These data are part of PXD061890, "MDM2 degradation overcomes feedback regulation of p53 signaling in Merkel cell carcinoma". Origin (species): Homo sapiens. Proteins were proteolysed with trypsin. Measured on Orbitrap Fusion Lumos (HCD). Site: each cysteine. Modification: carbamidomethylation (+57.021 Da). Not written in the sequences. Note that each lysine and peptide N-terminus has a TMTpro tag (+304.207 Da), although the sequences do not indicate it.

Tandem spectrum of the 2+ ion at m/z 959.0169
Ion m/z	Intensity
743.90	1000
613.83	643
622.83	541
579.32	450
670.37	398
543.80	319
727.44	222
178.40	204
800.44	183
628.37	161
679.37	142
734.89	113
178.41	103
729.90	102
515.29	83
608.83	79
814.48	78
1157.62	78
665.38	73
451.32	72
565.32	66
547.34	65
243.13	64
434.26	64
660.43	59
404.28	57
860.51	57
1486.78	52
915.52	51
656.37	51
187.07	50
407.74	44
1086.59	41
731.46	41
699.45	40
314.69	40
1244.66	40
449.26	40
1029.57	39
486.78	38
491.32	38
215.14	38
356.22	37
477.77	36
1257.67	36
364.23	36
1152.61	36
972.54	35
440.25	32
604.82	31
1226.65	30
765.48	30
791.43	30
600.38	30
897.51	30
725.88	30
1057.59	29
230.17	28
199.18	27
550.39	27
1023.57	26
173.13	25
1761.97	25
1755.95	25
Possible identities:
  VSHVSTGGGASLELLEG, confident, 99%
PTMs: only the fixed ones | Elemental formula: C76[13C]7H138N20[15N]2O29 | Theoretical neutral mass: 1916.0176 Da | Mass error: +0.9 ppm | Share of listed intensity explained: 75% | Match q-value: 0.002 | Measured neutral mass: 1916.019 Da | Specificity: one end was not made by the enzyme
Assignments:
b13(2+): 743.90
b11-H2O(2+): 613.83
b11(2+): 622.83
b10(2+): 579.32
b12-H2O(2+): 670.37
b9(2+): 543.80
b4: 727.44
b14(2+): 800.44
b3: 628.37
b12(2+): 679.37
b13-H2O(2+): 734.89
b8(2+): 515.29
b5: 814.48
b10: 1157.62
LE internal: 243.13
b1: 404.28
b13: 1486.78
b6: 915.52
y2-H2O: 187.07
b9: 1086.59
a4: 699.45
b11: 1244.66
b8: 1029.57
b2: 491.32
LE-CO internal: 215.14
LEL internal: 356.22
b7: 972.54
b11-H2O: 1226.65
b14-H2O(2+): 791.43
a3: 600.38
b6-H2O: 897.51